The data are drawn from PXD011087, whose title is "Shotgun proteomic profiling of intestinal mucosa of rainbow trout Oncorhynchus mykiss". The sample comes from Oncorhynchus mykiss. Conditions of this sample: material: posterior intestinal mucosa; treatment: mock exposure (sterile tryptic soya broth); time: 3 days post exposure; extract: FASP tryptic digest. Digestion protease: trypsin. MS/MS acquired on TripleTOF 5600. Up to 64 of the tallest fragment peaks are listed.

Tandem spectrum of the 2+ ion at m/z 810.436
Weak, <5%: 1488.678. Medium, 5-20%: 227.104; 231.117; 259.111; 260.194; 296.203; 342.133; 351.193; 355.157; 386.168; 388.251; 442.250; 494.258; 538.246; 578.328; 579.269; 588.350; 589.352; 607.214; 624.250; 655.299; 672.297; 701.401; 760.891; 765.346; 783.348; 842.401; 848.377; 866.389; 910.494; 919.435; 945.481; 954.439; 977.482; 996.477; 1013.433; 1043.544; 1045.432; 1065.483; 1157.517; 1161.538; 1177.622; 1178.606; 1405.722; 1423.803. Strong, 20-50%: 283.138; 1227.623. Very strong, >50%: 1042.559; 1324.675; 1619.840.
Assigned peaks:
* 260.194 = y2
* 283.138 = internal PGQ
* 355.157 = internal QPE
* 388.251 = y3
* 578.328 = b6
* 701.401 = y6
* 760.891 = y14 2+
* 919.435 = b9
* 945.481 = y8
* 1042.559 = y9
* 1227.623 = y11
* 1324.675 = y12
* 1405.722 = y13-H2O
* 1619.840 = p
Rank 1: VPVPGQPEDIEAQIK
Reliability: almost certain, 99%
Close rivals: n/a
Calculated monoisotopic mass: 1618.8566 Da; Intensity explained: 52%; Measured neutral mass: 1618.857 Da; Order not shown by the fragments: P2-V3, G5-Q6, E8-D9, I10-A12, I14-K15